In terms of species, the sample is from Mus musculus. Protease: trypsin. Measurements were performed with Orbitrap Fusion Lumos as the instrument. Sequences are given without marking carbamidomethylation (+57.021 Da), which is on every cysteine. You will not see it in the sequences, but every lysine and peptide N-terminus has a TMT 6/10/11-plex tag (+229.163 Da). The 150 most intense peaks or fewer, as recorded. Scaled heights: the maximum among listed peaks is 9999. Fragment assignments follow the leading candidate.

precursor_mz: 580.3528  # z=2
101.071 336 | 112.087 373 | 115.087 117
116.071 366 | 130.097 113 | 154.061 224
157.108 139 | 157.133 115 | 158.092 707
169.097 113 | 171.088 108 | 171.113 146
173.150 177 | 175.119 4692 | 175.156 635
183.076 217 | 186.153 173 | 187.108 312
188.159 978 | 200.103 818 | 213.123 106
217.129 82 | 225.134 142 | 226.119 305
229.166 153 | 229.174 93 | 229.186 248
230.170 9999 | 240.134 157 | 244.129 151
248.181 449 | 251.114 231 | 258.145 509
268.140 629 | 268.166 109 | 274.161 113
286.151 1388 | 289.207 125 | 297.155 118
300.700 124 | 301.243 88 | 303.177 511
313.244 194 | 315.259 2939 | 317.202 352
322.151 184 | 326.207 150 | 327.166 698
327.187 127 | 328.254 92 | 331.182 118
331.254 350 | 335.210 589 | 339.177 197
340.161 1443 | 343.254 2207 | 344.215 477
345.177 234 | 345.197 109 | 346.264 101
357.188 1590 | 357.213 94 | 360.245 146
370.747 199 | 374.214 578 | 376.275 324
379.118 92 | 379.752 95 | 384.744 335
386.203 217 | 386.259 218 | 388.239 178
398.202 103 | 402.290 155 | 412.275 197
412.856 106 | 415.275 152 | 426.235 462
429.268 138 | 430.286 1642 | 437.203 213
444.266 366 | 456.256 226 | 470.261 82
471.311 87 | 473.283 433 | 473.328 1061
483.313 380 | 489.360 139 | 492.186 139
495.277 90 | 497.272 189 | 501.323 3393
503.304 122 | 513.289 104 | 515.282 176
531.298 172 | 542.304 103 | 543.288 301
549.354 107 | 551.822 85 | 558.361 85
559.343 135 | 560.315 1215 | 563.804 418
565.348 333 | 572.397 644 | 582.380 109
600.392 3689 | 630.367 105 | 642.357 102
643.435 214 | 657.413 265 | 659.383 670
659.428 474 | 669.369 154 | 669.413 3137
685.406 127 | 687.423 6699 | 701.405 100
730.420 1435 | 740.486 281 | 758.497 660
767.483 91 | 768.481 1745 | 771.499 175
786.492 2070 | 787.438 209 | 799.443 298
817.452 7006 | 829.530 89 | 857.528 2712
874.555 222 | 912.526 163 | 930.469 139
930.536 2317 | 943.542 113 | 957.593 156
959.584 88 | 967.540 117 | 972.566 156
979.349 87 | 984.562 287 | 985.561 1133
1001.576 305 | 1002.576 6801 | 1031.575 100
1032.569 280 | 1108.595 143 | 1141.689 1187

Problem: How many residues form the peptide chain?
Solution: Its length is 9 residues.

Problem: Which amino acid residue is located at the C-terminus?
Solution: The residue is arginine (R).

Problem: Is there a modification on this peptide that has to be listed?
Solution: None to report.

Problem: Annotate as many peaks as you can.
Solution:
y1	175.119
y2	303.177
y3	374.214
y4	473.283
y5	560.315
y6	659.383
y7	730.420
y8	817.452
b1	343.254
b2	430.286
b3	501.323
b4	600.392
b5	687.423
b6	786.492
b7	857.528
y1-H2O	157.108
y1-NH3	158.092
y2-NH3	286.151
y3-NH3	357.188
y4-NH3	456.256
y5-H2O	542.304
y5-NH3	543.288
y6-NH3	642.357
y8-H2O	799.443
b2-H2O	412.275
b3-H2O	483.313
b4-H2O	582.380
b5-H2O	669.413
b6-H2O	768.481
a1	315.259
a2	402.290
a3	473.328
a4	572.397
a5	659.428
a6	758.497
a7	829.530
internal-VS-H2O	169.097
internal-AV	171.113
internal-VS	187.108
internal-AQ	200.103
internal-SAV-H2O	240.134
internal-SAV	258.145
internal-SAVS	345.177
internal-AVSV	357.213
internal-SVAQ	386.203
immonium Q	101.071
immonium R-NH3	112.087
cleaved tag	230.170

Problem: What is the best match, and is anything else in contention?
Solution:
#1 ISAVSVAQR - confident

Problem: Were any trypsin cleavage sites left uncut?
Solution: Zero missed sites.